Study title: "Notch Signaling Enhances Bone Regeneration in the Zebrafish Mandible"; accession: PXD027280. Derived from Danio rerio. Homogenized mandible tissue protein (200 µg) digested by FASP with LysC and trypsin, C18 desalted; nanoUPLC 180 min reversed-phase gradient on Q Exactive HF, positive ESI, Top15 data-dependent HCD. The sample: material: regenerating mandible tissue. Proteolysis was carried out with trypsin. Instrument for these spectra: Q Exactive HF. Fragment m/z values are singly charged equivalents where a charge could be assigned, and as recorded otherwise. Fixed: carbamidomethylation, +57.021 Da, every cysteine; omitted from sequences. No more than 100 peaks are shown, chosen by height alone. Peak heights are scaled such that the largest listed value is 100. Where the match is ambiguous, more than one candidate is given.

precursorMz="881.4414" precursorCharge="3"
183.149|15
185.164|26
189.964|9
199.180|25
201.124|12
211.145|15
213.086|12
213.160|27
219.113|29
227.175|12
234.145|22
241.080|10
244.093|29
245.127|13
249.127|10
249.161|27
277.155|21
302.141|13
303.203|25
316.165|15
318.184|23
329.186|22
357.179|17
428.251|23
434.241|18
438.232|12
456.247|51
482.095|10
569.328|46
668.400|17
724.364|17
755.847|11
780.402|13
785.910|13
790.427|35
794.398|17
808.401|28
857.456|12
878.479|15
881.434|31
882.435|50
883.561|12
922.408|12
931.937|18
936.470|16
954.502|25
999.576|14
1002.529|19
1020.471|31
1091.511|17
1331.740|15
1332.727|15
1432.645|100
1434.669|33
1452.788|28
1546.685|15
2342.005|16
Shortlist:
  AGDIVLVLPFANPDEADDGWLMGVK [99%]
Elemental formula: C120H184N28O37S
Cleavages seen: 12 of 24
Order not fixed by the main ion series: A1-D3, L8-A11, P13-E15, G19-L21, G23-K25
Annotation: 1432.645 y13, 456.247 b5, 569.328 b6, 790.427 y7, 1020.471 y9, 244.093 b3, 303.203 y3, 428.251 a5, 434.241 y4, 668.400 b7, 357.179 b4, 1091.511 y10, 316.165 internal PFA, 1546.685 y14, 438.232 b5-H2O, 922.408 y17-H2O(2+)